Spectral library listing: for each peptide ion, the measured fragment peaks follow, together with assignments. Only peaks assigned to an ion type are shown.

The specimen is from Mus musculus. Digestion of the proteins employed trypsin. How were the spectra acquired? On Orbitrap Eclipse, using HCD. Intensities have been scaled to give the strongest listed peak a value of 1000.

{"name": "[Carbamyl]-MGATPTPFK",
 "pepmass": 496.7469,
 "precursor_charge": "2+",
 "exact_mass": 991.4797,
 "peaks": [[84.08, 416, "K-NH3 immonium"], [120.08, 330, "F immonium"], [129.10, 916, "y(1)-H2O"], [130.09, 217, "y(1)-NH3"], [147.06, 201, "a(1)"], [147.11, 361, "y(1)"], [173.09, 86, "int AT"], [199.11, 105, "int TP"], [204.08, 315, "a(2)"], [217.13, 102, "int PF-CO"], [232.08, 591, "b(2)"], [245.13, 184, "int PF"], [294.18, 160, "y(2)"], [303.11, 461, "b(3)"], [373.22, 81, "y(3)-H2O"], [376.17, 66, "a(4)"], [386.15, 123, "b(4)-H2O"], [391.23, 1000, "y(3)"], [404.16, 234, "b(4)"], [492.28, 86, "y(4)"], [571.32, 172, "y(5)-H2O"], [584.25, 175, "b(6)-H2O"], [589.34, 534, "y(5)"], [602.26, 69, "b(6)"], [690.38, 266, "y(6)"], [743.41, 83, "y(7)-H2O"], [761.42, 206, "y(7)"], [800.43, 71, "y(8)-H2O"], [818.44, 621, "y(8)"]]}
Chance of being right: 90%